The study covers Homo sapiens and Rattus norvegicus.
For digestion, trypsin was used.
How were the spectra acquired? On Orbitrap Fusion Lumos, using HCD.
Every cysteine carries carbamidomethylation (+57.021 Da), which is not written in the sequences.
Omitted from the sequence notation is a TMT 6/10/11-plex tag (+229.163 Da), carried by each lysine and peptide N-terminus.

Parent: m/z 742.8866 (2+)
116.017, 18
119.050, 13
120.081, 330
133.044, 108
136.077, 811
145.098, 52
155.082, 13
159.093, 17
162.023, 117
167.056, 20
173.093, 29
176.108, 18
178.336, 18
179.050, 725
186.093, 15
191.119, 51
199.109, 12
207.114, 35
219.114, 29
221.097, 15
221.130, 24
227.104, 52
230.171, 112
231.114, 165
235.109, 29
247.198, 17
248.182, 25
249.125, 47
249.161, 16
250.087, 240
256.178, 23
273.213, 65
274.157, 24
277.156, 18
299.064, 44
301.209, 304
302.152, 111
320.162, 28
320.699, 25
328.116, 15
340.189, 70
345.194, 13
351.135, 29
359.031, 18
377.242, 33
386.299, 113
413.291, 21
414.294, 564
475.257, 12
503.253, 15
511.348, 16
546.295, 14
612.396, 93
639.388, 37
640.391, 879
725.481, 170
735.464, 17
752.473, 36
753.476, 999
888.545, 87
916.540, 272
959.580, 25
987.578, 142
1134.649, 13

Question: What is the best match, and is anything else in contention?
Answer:
  ALPELYAFTAC | high

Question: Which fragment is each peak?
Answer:
F immonium	120.081
C(cam) immonium	133.044
Y immonium	136.077
int. TA-CO	145.098
int. TA-H2O	155.082
int. TA	173.093
y1	179.050
int. AF-CO	191.119
int. PE-CO	199.109
int. YA-CO	207.114
int. AF	219.114
int. FT-CO	221.130
int. PE	227.104
whole tag	230.171
int. FT-H2O	231.114
int. YA	235.109
int. FT	249.125
int. LY-CO	249.161
y2	250.087
a1	273.213
int. LY	277.156
b1	301.209
int. AFT-H2O	302.152
int. AFT	320.162
int. LPE	340.189
y3	351.135
a2	386.299
b2	414.294
int. PELY	503.253
b3	511.348
a4	612.396
b4	640.391
a5	725.481
b5-H2O	735.464
b5	753.476
a6	888.545
b6	916.540
a7	959.580
b7	987.578
b8	1134.649

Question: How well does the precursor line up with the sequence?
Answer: Taking 742.8865 as the calculated m/z, the error equals +0.2 ppm.

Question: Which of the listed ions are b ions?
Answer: b1, b2, b3, b4, b5, b6, b7 and b8.

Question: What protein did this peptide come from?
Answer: Neuronal pentraxin receptor (NPTXR, O95502, Homo sapiens), residues 312 to 322.

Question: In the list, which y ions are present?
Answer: y1, y2 and y3.